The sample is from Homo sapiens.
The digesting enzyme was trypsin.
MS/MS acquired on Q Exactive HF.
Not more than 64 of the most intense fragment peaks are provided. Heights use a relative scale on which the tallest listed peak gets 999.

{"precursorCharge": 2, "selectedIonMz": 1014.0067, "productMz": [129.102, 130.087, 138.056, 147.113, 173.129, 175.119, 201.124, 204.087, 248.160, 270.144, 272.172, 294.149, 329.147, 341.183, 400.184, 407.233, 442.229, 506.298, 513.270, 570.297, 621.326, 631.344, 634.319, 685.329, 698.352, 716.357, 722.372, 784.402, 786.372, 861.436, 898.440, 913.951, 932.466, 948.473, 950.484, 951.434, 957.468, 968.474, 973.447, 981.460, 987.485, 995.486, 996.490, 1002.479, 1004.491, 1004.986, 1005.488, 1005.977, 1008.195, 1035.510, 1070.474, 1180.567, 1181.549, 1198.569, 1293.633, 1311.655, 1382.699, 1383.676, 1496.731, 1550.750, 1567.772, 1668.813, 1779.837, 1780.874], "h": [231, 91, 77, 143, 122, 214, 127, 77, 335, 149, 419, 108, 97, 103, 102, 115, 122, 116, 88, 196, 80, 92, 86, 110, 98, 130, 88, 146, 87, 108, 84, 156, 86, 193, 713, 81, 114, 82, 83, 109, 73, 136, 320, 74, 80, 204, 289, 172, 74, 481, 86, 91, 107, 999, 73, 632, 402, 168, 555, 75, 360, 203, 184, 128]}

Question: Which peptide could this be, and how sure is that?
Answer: LSSATANALYSSNLRDDTK [99%]

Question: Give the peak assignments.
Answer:
ion	m/z
y1-H2O	129.102
y1-NH3	130.087
y1	147.113
a2	173.129
b2	201.124
y2	248.160
b3-H2O	270.144
b4-H2O	341.183
b5-H2O	442.229
b6-H2O	513.270
y5	634.319
b8-H2O	698.352
b8	716.357
y14 2+	784.402
y7	861.436
y17 2+	913.951
y8	948.473
y18 2+	957.468
precursor-H2O 2+	1004.986
precursor-NH3 2+	1005.488
y9	1035.510
y10-H2O	1180.567
y10-NH3	1181.549
y10	1198.569
y11-H2O	1293.633
y11	1311.655
y12	1382.699
y13	1496.731
y14-NH3	1550.750
y14	1567.772
y15	1668.813
b17	1779.837

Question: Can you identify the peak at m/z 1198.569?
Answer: The ion y10 accounts for m/z 1198.569: the last 10 residues (YSSNLRDDTK), charge 1+.

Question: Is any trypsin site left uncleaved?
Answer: Cleavage did not occur after R15; the total is 1.